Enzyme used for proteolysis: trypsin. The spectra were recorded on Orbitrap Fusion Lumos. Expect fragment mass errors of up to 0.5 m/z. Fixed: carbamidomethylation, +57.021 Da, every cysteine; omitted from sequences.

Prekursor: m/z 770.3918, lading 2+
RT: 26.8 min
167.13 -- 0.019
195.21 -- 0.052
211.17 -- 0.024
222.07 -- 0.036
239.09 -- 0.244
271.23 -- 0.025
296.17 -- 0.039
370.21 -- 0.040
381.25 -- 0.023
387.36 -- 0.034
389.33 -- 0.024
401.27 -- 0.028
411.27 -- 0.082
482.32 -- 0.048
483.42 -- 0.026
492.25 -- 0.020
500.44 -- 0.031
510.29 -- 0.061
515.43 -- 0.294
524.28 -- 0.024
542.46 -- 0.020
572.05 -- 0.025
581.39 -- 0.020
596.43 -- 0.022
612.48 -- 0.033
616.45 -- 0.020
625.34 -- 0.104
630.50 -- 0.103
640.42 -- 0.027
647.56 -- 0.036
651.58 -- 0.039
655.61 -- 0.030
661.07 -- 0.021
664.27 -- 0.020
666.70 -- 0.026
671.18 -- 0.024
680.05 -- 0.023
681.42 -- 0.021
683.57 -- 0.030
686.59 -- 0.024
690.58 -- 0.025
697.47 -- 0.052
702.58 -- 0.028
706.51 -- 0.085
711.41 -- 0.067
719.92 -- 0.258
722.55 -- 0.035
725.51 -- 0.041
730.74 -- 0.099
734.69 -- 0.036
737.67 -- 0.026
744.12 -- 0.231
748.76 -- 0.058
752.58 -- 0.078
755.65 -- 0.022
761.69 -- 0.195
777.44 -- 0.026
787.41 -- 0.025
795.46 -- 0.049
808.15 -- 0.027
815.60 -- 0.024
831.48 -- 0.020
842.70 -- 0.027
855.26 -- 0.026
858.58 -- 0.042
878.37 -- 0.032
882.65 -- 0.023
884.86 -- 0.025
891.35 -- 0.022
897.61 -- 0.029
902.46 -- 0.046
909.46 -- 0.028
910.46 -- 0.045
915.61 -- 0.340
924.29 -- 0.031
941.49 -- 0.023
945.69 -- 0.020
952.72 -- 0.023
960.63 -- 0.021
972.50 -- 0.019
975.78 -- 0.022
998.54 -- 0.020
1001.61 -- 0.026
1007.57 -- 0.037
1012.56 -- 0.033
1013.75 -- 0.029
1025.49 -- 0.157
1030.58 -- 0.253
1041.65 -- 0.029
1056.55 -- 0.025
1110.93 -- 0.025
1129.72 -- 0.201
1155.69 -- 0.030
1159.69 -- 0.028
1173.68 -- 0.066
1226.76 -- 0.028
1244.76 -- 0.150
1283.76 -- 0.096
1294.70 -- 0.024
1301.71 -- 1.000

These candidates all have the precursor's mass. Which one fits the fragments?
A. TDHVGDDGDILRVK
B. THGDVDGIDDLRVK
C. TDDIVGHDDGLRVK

It's B: THGDVDGIDDLRVK. The matched b and y ions number 11 for A, 21 for B and 8 for C.

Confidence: 99%
Peaks accounted for: y4 515.43; y5 630.50; y7 858.58; y8 915.61; y9 1030.58; y10 1129.72; y11 1244.76; y12 1301.71; y13++ 719.92; b2 239.09; b3 296.17; b4 411.27; b5 510.29; b6 625.34; b8 795.46; b9 910.46; b10 1025.49; b12 1294.70; y5-H2O 612.48; y8-H2O 897.61; y9-H2O 1012.56; y11-H2O 1226.76; y12-H2O 1283.76; b5-H2O 492.25; b7-H2O 664.27; b8-H2O 777.44; b10-H2O 1007.57; a2 211.17; a5 482.32; precursor-H2O++ 761.69